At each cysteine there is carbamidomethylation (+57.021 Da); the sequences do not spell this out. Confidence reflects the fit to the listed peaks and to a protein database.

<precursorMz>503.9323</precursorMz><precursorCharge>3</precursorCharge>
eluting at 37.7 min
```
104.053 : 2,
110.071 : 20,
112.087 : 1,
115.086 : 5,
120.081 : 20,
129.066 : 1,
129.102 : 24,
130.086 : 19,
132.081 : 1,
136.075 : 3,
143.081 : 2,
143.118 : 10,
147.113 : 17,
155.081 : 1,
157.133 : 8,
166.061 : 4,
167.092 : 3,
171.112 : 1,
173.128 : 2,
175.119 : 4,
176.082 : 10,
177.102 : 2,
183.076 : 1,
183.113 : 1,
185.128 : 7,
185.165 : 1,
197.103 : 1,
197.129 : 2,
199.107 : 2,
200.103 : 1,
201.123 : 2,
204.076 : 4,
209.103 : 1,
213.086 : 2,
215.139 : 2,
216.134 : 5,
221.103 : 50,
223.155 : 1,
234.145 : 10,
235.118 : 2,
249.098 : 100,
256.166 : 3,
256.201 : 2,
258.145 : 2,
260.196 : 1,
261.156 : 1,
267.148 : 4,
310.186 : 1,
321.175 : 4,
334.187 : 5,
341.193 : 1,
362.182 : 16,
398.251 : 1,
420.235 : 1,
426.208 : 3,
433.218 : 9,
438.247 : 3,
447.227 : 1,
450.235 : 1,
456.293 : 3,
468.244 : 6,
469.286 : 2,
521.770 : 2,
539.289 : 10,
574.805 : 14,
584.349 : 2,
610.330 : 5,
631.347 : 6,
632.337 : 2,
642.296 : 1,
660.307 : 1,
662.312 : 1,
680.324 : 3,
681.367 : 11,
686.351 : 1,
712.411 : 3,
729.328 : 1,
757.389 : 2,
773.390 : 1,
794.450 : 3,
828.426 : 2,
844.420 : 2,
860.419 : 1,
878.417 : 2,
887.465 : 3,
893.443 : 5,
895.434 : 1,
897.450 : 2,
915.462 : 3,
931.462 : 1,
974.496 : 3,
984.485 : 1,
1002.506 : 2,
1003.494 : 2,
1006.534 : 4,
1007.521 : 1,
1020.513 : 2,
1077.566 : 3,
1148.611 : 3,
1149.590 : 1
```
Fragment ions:
110.071  Imm-H
112.087  Imm-R-NH3
115.086  internal-AA-CO
120.081  Imm-F
129.102  y1-H2O
130.086  y1-NH3
143.081  internal-AA
143.118  internal-LG-CO
147.113  y1
157.133  internal-IA-CO
171.112  internal-LG
185.128  internal-IA
213.086  internal-PD
216.134  y2-H2O
221.103  a2
234.145  y2
249.098  b2
256.166  internal-IAA
321.175  y3
334.187  a3
362.182  b3
398.251  internal-ALGR
426.208  internal-GRPD
433.218  b4
447.227  y8++
450.235  y4-H2O
468.244  y4
521.770  b10++
539.289  y10++
574.805  y11++
631.347  y12++
662.312  y6-H2O
680.324  y6
893.443  y8
1006.534  y9
1077.566  y10
1148.611  y11
Putative peptide: [-17.0265]-QHIAALGRPDFSSK
Conf.: 99%
PTMs: cyclisation to pyroglutamate on the N-terminus | Precursor mass error: +1.0 ppm | Intensity explained: 74% | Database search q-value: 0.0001 | Taxon: Escherichia coli | Residues the ladder does not order: Q1-H2, G7-R8, P9-D10

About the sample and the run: Sample from Escherichia coli. Digested with trypsin. Precursors were fragmented using HCD; instrument: Q Exactive.